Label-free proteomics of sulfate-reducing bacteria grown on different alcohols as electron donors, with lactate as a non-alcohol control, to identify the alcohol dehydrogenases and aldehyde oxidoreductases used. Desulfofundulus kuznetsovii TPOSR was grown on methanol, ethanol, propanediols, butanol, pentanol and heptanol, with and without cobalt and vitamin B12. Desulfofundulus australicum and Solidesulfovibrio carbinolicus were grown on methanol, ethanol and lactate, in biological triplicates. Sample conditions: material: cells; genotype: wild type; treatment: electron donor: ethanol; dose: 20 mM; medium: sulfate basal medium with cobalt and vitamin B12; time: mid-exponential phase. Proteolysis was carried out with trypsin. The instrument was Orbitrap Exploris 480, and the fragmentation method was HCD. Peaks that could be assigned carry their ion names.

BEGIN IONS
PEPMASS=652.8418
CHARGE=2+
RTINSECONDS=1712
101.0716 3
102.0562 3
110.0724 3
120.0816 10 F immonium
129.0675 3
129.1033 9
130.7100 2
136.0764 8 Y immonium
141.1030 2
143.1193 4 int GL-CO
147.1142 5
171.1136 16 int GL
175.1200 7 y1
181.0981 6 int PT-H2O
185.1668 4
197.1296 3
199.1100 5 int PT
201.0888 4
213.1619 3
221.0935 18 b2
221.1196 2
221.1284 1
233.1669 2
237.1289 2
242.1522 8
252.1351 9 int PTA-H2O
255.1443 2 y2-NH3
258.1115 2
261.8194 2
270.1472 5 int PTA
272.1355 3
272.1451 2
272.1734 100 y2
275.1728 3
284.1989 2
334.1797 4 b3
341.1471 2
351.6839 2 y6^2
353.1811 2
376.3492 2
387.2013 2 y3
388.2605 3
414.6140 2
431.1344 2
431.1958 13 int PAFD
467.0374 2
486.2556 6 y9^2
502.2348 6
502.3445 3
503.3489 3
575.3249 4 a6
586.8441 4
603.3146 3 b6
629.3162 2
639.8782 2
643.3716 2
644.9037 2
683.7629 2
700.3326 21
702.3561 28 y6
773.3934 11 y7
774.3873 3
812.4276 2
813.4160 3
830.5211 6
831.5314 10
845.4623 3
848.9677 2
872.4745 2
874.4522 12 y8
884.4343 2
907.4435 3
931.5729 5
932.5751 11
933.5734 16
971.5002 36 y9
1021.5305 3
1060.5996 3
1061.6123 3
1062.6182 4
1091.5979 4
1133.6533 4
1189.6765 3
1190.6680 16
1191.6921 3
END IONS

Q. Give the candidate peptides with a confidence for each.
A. YGLPTAPAFDPR
P(correct): 99%
Alternative assignments: none

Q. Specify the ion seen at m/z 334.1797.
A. The ion b3 gives the peak at m/z 334.1797; it corresponds to the first 3 residues (YGL), charge 1+.

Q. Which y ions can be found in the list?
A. y1, y2, y3, y6, y7, y8 and y9.

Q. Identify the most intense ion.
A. That peak, m/z 272.1734, is y2: the last 2 residues (PR), charge 1+.